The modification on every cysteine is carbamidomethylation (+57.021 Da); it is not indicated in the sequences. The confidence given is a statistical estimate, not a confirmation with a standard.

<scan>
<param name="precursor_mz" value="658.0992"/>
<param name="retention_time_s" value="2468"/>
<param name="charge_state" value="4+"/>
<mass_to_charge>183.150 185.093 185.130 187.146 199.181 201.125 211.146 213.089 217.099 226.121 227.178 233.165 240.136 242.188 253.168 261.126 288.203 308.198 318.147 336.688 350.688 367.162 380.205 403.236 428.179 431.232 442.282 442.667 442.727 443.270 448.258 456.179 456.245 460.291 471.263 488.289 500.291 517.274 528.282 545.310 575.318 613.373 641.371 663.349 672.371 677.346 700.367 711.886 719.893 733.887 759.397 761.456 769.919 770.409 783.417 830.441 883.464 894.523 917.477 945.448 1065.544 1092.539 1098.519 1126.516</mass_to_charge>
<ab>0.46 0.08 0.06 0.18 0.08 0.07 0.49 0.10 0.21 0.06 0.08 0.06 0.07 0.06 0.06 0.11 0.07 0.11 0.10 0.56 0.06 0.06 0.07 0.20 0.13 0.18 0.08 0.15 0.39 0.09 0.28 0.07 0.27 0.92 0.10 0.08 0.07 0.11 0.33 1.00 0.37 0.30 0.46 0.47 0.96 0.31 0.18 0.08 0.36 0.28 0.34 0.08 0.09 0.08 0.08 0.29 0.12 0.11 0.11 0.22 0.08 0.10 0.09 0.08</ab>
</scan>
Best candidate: KVTSVVFHPS(fo)QDLVFSASPDATIR (confidence 15%); alternatively KVTSVVFHPSQDLVFS(fo)ASPDATIR (confidence 10%)
The fragments leave the site open.
Annotated peaks for the first candidate:
y6: 672.37
y4: 460.29
y6++: 336.69
b2-NH3: 211.15
y5: 575.32
y7: 759.40
b12++: 677.35
y8: 830.44
b13++: 733.89
int. QDLV: 456.25
y9: 917.48
b7: 761.46
b14++: 783.42
y4-H2O: 442.28
y2: 288.20
y7++: 380.21

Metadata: Species: Homo sapiens. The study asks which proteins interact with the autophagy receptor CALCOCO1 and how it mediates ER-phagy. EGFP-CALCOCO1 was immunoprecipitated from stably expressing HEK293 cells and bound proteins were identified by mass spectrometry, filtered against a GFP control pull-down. Recorded for this sample: strain: Flp-In T-REx HEK293; material: cell lysate; genotype: stable expression of EGFP-CALCOCO1; treatment: bait: EGFP-CALCOCO1; extract: GFP immunoprecipitate. Cleavage enzyme: trypsin. Instrument: Q Exactive, HCD.